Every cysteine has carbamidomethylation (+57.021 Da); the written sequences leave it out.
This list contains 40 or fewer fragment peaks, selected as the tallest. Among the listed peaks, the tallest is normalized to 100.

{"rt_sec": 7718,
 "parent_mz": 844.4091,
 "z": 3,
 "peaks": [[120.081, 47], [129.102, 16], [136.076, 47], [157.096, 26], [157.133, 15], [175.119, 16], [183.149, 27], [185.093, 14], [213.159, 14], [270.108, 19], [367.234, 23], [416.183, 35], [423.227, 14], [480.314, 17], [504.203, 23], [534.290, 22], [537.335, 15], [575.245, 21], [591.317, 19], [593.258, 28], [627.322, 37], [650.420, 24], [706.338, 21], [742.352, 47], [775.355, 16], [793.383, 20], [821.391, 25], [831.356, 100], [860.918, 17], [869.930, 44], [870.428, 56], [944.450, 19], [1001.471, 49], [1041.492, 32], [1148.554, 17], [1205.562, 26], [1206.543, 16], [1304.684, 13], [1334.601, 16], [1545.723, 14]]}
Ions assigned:
mz,ion
175.119,y1 +R
627.322,y5
742.352,y6 +N(deam)
944.450,y8 +TT
1001.471,y9 +G
1148.554,y10 +F
1205.562,y11 +G
1334.601,y12 +E
821.391,y15(2+) +PPI
869.930,y16(2+) +P
593.258,b6
706.338,b7 +L
793.383,b8 +S
860.918,y16-H2O(2+)
270.108,b3-H2O
504.203,b5-H2O
575.245,b6-H2O
775.355,b8-H2O
157.096,SP-CO internal
185.093,SP internal
534.290,PPPIE internal
591.317,PPPIEG internal
120.081,imm(F)
870.428,y16(2+) isotope
Candidates, best first:
1. DATSFALSPPPIEGFGTTN(deam)GFTFR - 0.99
Modified residues: deamidation on N19 | Elemental formula: C116H167N27O37 | Precursor error: +1.5 ppm | Explained intensity: 60%

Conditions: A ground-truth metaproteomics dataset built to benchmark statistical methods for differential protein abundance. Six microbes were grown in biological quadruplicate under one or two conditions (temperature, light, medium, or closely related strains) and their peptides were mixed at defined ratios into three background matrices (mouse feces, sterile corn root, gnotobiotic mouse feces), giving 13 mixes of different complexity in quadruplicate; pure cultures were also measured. The enzyme used for digestion was trypsin. The measurements used Orbitrap Exploris 480 as the mass spectrometer and HCD for fragmentation.